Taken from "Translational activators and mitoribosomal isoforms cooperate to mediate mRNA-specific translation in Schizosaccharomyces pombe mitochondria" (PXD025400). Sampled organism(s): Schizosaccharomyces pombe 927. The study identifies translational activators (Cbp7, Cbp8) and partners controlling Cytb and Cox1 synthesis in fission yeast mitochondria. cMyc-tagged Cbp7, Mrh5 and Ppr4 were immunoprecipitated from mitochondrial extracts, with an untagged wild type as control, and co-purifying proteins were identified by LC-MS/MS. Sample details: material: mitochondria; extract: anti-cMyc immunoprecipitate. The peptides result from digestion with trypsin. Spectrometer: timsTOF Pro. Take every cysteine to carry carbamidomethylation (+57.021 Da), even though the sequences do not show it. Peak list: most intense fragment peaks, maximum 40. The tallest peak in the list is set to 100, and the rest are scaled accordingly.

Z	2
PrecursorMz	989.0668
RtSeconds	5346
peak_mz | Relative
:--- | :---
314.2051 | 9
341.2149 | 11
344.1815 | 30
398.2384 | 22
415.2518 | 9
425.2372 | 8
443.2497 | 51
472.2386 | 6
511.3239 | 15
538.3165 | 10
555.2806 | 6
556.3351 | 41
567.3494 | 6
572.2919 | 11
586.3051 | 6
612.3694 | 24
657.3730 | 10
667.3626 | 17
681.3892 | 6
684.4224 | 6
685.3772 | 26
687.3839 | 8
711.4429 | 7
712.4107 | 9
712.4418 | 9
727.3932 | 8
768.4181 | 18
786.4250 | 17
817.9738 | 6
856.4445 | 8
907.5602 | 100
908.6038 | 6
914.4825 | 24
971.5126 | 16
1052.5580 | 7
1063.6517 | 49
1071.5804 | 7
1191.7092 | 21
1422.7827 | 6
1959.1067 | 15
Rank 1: TLEVLETQGVPVVTLGPPK (0.99)
PTMs: none; Formula: C90H153N21O28; Theoretical neutral mass: 1976.1194 Da; Precursor error: -0.2 ppm; Matched intensity: 79%; Bonds covered: 13 of 18; Source protein: Pseudouridine-metabolizing bifunctional protein C1861.05 (SPBC1861.05, Q9USY1); Location: 204-222; Organism: Schizosaccharomyces pombe; Measured neutral mass: 1976.119 Da; Stretches of unproven order: T1-E3, P11-V12, P17-K19
Peak identities:
907.5602,y9
443.2497,b4
1063.6517,y11
556.3351,b5
344.1815,b3
685.3772,b6
914.4825,b8
612.3694,y6
398.2384,y4
1191.7092,y12
768.4181,b7-H2O
786.4250,b7
667.3626,b6-H2O
971.5126,b9
511.3239,y5
341.2149,y3
415.2518,a4
314.2051,internal-VTL
425.2372,b4-H2O
1052.5580,b10-H2O
711.4429,y7
567.3494,internal-PVVTLG
472.2386,internal-LETQ